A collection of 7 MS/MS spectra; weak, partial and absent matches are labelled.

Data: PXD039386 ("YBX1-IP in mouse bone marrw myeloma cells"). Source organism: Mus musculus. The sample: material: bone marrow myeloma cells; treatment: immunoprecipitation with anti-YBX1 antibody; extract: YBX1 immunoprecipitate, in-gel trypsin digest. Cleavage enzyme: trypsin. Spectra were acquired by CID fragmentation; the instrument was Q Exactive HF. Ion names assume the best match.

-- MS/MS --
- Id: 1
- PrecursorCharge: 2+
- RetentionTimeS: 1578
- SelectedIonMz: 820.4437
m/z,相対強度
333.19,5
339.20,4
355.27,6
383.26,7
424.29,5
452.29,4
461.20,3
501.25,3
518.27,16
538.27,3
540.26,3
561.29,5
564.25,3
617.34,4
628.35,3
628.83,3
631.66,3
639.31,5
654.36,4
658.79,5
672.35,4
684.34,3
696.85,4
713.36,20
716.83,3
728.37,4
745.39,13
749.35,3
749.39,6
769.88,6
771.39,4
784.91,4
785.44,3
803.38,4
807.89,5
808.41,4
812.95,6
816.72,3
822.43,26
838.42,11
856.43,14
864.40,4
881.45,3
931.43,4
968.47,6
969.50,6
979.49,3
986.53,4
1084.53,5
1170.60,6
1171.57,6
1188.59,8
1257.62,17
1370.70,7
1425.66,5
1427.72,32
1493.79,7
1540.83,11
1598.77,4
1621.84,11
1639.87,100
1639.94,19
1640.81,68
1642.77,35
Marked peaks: y(3) (333.19); y(6) (518.27); y(7) (617.34); y(8) (745.39); y(10) (986.53); y(12) (1188.59); y(13) (1257.62); y(14) (1370.70); y(15) (1427.72); y(16) (1540.83); b(4) (383.26); b(5) (452.29); y(6)-17 (501.25); y(8)-17 (728.37); y(9)-17 (856.43); y(10)-17 (969.50); y(11)-17 (1084.53); y(12)-18 (1170.60); y(12)-17 (1171.57); a(4) (355.27); a(5) (424.29); precursor (1639.87)
Sequence: VIGLS(-18.01)SDLQQVGGASAR
How sure: very likely
From protein: Eukaryotic translation initiation factor 3 subunit F (Eif3f, Q9DCH4) | Species: Mus musculus

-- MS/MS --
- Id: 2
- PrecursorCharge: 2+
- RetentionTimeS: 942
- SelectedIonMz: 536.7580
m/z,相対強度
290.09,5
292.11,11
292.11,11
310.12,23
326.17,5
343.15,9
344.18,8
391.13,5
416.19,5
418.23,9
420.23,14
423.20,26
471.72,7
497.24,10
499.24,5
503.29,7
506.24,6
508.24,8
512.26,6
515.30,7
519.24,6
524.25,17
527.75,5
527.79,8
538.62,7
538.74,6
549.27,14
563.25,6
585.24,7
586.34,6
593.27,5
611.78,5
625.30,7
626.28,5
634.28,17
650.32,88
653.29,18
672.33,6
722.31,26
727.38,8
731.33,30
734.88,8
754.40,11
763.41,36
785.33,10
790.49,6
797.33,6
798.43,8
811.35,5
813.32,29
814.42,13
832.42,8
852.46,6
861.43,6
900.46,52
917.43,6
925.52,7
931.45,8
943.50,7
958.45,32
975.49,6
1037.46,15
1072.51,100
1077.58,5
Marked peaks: y(3) (420.23); y(4) (549.27); y(5) (650.32); y(6) (763.41); y(7) (900.46); y(8)^2+ (508.24); b(3) (310.12); b(4) (423.20); b(5) (524.25); b(6) (653.29); b(7) (813.32); y(8)-18^2+ (499.24); b(3)-18 (292.11); b(5)-18 (506.24); a(7) (785.33); precursor-18^2+ (527.75); precursor (1072.51); int(ITE) (344.18); int(TEC(+57.02)) (391.13)
Sequence: GDHITEC(+57.02)LK
How sure: near certain
From protein: Chromodomain-helicase-DNA-binding protein 1 (Chd1, P40201) | Species: Mus musculus | Cleavage: one end was not made by the enzyme

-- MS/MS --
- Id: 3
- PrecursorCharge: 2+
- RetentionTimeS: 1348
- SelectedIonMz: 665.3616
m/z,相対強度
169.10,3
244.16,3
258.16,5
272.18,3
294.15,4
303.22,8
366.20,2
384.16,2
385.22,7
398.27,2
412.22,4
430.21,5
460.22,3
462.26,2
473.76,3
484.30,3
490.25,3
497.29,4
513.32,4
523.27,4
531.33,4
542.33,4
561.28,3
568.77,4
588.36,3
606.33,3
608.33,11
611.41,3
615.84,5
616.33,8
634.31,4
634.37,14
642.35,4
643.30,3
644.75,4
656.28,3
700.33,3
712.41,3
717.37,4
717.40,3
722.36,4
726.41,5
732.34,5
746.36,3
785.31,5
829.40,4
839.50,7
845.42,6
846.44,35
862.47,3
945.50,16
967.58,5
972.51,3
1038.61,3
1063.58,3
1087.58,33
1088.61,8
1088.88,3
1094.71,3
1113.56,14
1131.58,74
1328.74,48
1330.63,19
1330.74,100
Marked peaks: y(2) (303.22); y(4) (531.33); y(5) (717.40); y(6) (846.44); y(7) (945.50); y(8) (1131.58); y(9)^2+ (615.84); b(3) (385.22); b(4) (484.30); y(4)-18 (513.32); y(6)-17 (829.40); y(8)-18 (1113.56)
Sequence: VVWVEE(+57.02)IDKR
How sure: long shot
Could also be: VVWVE(+57.02)EIDKR [long shot]; VVWVE(+57.02)ELDKR [long shot]; VVWVEEID(+57.02)KR [long shot]

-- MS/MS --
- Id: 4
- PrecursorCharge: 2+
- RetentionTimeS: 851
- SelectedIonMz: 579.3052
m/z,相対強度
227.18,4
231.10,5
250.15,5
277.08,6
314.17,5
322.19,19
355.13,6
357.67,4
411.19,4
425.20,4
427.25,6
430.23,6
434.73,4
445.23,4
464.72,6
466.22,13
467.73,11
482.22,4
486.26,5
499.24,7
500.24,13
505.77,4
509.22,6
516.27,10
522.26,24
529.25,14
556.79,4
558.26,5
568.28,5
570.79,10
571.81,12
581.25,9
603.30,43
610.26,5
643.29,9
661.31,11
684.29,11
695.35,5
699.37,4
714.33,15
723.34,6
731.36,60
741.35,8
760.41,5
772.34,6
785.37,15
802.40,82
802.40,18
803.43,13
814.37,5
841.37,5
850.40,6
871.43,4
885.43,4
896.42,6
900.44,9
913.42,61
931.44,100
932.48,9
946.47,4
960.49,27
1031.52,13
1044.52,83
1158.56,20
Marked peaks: y(2) (322.19); y(3) (516.27); y(4) (603.30); y(5) (731.36); y(6) (802.40); y(7) (931.44); y(7)^2+ (466.22); y(8) (1044.52); b(2) (227.18); b(4) (427.25); y(3)-17 (499.24); y(5)-17 (714.33); y(5)-17^2+ (357.67); y(6)-17 (785.37); y(7)-18 (913.42); precursor-17^2+ (570.79); int(LEA) (314.17)
Sequence: LLEAQSH(+57.02)FR
How sure: likely

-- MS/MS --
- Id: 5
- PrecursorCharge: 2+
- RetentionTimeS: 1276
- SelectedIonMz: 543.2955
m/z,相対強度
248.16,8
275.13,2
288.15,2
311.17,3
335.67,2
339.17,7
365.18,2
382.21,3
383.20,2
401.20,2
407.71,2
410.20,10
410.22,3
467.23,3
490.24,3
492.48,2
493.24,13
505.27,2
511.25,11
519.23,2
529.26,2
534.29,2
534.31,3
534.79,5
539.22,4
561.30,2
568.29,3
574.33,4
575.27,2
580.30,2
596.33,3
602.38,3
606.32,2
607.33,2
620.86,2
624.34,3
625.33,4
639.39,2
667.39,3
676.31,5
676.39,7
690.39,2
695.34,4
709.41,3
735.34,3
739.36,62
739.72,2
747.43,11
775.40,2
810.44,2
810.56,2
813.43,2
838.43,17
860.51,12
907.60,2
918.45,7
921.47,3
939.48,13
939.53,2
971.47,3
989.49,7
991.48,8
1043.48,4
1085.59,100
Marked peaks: y(2) (248.16); y(6) (676.39); y(7) (747.43); y(8) (860.51); b(3) (339.17); b(4) (410.20); b(5) (511.25); b(6) (624.34); b(7) (739.36); b(8) (838.43); b(9) (939.48); b(5)-18 (493.24); b(6)-18 (606.32); b(9)-18 (921.47); a(3) (311.17); a(4) (382.21); a(8) (810.44); precursor-18^2+ (534.29); precursor-17^2+ (534.79); precursor (1085.59); int(ATLD) (401.20)
Sequence: QD(-18.01)LATLDVTK
How sure: very likely

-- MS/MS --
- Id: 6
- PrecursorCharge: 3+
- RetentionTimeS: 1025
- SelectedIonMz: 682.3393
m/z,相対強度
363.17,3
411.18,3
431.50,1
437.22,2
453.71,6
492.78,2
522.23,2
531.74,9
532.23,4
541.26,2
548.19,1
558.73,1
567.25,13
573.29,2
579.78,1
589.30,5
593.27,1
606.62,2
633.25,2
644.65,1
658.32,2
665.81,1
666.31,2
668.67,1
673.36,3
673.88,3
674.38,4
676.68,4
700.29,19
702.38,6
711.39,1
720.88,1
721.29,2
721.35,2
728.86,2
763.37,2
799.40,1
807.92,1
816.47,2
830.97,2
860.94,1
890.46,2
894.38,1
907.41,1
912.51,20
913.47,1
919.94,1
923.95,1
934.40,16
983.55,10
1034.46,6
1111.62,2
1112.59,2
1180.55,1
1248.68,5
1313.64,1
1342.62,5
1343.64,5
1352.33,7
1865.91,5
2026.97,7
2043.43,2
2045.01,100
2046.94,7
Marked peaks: y(5) (589.30); y(6) (702.38); y(8) (912.51); y(9) (983.55); y(10) (1111.62); y(11) (1248.68); y(12)^2+ (673.36); y(15)^2+ (807.92); b(8) (700.29); b(10) (934.40); b(11)^2+ (531.74); b(12)^2+ (567.25); b(14) (1343.64); b(15)^2+ (728.86); y(15)-17^2+ (799.40); b(12)-17^2+ (558.73); b(16)-18^2+ (763.37); precursor (2045.01)
Sequence: QASGSS(-18.01)AEPHQAPLLSTEPR
How sure: long shot
Could also be: QASGSSAE(-18.01)PHQAPLLSTEPR [long shot]

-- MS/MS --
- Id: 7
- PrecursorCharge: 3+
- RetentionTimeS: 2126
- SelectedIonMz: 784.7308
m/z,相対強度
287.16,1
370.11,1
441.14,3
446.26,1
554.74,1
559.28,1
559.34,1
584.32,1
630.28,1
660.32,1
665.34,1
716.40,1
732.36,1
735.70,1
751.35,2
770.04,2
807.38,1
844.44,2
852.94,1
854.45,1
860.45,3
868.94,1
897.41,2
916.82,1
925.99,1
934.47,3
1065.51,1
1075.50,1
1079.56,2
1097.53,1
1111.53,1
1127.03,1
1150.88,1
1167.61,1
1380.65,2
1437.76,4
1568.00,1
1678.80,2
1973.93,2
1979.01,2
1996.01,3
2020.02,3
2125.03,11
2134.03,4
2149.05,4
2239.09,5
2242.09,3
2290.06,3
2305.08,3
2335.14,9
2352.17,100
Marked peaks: y(4) (446.26); y(5) (559.34); y(7) (860.45); y(9) (1167.61); y(9)^2+ (584.32); y(14)^2+ (852.94); y(15)^2+ (934.47); y(16) (1996.01); y(17) (2125.03); y(18) (2239.09); b(13) (1678.80); b(14)^2+ (897.41); b(16) (2020.02); b(17) (2149.05); y(14)-17^2+ (844.44); y(18)-17^2+ (1111.53); b(5)-18 (630.28); precursor (2352.17)
Sequence: LNEQYEHASIH(+57.02)LWDLLEGK
How sure: likely